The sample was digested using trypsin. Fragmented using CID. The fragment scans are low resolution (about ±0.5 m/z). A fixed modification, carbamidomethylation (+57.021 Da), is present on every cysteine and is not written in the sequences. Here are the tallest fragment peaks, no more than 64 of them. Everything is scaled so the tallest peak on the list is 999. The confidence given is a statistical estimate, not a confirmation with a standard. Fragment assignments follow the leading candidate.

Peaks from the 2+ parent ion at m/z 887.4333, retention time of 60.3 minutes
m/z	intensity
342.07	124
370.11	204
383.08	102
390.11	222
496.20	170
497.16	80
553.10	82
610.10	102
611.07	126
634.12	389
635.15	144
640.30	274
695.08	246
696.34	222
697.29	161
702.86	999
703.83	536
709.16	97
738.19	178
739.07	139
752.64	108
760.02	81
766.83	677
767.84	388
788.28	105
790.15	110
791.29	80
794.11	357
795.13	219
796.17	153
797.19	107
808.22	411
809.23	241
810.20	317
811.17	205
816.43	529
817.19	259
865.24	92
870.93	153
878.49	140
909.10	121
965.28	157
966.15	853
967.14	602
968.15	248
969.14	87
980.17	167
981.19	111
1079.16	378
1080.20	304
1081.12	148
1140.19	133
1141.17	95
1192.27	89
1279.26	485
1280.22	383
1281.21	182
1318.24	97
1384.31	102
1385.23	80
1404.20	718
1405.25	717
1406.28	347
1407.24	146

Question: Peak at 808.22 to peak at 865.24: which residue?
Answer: The difference is 57.02, which corresponds to glycine (G), residue mass 57.02.

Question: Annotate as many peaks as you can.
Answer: 342.07 (a5), 370.11 (b5), 390.11 (y3), 634.12 (y5), 635.15 (y5 isotope), 695.08 (b8), 702.86 (y12^2), 738.19 (y13^2), 766.83 (y14^2), 790.15 (b9-H2O), 794.11 (y6), 795.13 (y6 isotope), 808.22 (b9), 809.23 (b9 isotope), 816.43 (y15^2), 865.24 (b10), 878.49 (prec-H2O^2), 909.10 (y7), 966.15 (y8), 967.14 (y8 isotope), 980.17 (b11), 981.19 (b11 isotope), 1079.16 (y9), 1080.20 (y9 isotope), 1140.19 (b12), 1141.17 (b12 isotope), 1192.27 (y10), 1384.31 (b14), 1385.23 (b14 isotope), 1404.20 (y12), 1405.25 (y12 isotope)

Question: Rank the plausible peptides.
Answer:
  AAVGAPDILGDCPFSQR - 0.99

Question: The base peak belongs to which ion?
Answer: The identity of the m/z 702.86 peak is y12^2: the last 12 residues (PDILGDCPFSQR), charge 2+.